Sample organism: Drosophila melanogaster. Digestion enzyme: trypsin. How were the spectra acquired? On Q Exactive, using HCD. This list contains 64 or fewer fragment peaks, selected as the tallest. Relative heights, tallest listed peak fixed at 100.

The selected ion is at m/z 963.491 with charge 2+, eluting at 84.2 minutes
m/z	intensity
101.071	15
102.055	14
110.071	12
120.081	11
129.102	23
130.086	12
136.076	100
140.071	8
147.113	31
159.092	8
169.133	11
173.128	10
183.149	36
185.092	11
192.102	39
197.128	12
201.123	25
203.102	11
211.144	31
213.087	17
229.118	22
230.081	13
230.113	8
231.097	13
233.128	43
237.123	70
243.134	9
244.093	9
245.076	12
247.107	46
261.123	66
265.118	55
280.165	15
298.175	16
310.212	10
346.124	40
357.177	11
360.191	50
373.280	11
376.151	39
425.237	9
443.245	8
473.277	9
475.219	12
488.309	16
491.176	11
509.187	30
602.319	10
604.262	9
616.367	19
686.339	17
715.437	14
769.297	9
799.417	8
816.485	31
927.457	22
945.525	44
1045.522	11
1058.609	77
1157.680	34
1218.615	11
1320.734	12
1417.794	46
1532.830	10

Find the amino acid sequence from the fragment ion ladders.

Charge 2+ and m/z 963.491 put the neutral mass of the precursor at 1924.967 Da.

y series, C-terminal residue first, counted from water plus a proton (19.018):
y1 147.113: +128.095 = K
y3 373.280: +226.167 = perhaps L/I + L/I
y4 488.309: +115.029 = D
y5 616.367: +128.058 = Q
y6 715.437: +99.070 = V
y7 816.485: +101.048 = T
y8 945.525: +129.040 = E
y9 1058.609: +113.084 = L/I
y10 1157.680: +99.071 = V
y11 1320.734: +163.054 = Y
y12 1417.794: +97.060 = P
y13 1532.830: +115.036 = D
From the end of the y ladder to the whole peptide (MH+): 393.14 = an open gap

b series | from N-terminus | start H+ (1.007):
b2 265.118: +264.111 = tentatively T + Y, order unknown
b4 509.187: +244.069 = tentatively D + E, or M(+15.99) + P, order unknown
b6 769.297: +260.110 = tentatively L/I + M(+15.99), or P + Y, order unknown

Joining the ladders at b 265.118 and y 1532.830: 129.03 = E

Reading, N- to C-terminus: [264.111]EDPYVLETVQD[226.167]K (unresolved stretches are given as masses). Each L may be isoleucine.

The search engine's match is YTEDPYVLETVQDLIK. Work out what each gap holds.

YT weighs 264.111, for the gap of 264.111.
LI weighs 226.168, for the gap of 226.167.
Calculated mass 1924.967 Da; observed 1924.967 Da.

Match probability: 0.99
Fragment ions: 147.113 -> y1; 373.280 -> y3; 488.309 -> y4; 616.367 -> y5; 715.437 -> y6; 816.485 -> y7; 945.525 -> y8; 1058.609 -> y9; 1157.680 -> y10; 1320.734 -> y11; 1417.794 -> y12; 1532.830 -> y13; 265.118 -> b2; 509.187 -> b4; 769.297 -> b6; 129.102 -> y1-H2O; 130.086 -> y1-NH3; 247.107 -> b2-H2O; 376.151 -> b3-H2O; 491.176 -> b4-H2O; 237.123 -> a2; 173.128 -> int. TV-CO; 185.092 -> int. DP-CO; 201.123 -> int. TV; 203.102 -> int. TE-CO; 213.087 -> int. DP; 229.118 -> int. DL; 231.097 -> int. TE; 233.128 -> int. PY-CO; 243.134 -> int. LE; 244.093 -> int. QD; 245.076 -> int. ED; 261.123 -> int. PY; 346.124 -> int. TED; 357.177 -> int. QDL; 360.191 -> int. PYV; 473.277 -> int. PYVL; 475.219 -> int. DPYV; 602.319 -> int. PYVLE; 101.071 -> imm Q; 102.055 -> imm E; 136.076 -> imm Y